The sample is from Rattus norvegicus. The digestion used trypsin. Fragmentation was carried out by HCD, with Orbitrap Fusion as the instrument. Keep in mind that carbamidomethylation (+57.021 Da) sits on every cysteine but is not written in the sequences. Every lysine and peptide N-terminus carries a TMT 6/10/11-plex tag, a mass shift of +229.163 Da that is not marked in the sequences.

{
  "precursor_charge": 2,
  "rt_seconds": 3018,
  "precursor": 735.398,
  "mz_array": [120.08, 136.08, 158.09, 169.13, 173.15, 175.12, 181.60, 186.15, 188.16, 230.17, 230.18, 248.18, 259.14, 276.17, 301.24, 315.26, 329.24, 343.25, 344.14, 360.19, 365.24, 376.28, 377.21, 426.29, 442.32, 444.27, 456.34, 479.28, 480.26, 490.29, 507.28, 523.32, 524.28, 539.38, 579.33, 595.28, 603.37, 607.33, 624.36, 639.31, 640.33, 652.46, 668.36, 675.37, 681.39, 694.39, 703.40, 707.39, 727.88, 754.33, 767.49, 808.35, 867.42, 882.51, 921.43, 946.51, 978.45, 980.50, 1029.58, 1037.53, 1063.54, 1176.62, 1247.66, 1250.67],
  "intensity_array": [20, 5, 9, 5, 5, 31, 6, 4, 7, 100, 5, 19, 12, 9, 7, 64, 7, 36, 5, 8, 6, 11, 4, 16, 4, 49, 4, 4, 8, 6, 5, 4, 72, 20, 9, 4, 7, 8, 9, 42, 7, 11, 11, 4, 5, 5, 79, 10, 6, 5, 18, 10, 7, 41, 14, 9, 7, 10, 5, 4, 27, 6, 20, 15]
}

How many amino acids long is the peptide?
Length: 10 residues.

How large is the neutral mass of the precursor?
1468.781 Da, i.e. (m/z − 1.00728) × 2.

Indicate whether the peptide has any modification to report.
Yes - oxidation on M2.

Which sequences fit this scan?
IM(+15.99)LLDDFTTR - 99%

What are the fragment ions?
immonium F 120.08, y1-NH3 158.09, y1 175.12, intact tag 230.17, y2-NH3 259.14, y2 276.17, a1 315.26, b1 343.25, int LDD 344.14, y3-NH3 360.19, y3 377.21, b2-CH4SO 426.29, b2 490.29, y4 524.28, b3-CH4SO 539.38, b3 603.37, y5 639.31, b4-CH4SO 652.46, prec-CH4SO 2+ 703.40, y6 754.33, b5-CH4SO 767.49, y7 867.42, b6-CH4SO 882.51, b6 946.51, y8 980.50, b7-CH4SO 1029.58, y9-CH4SO 1063.54, b8-H2O 1176.62

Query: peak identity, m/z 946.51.
The peak at m/z 946.51 comes from b6, that is, the first 6 residues (IMLLDD), charge 1+.

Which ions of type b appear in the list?
b1, b2, b3 and b6.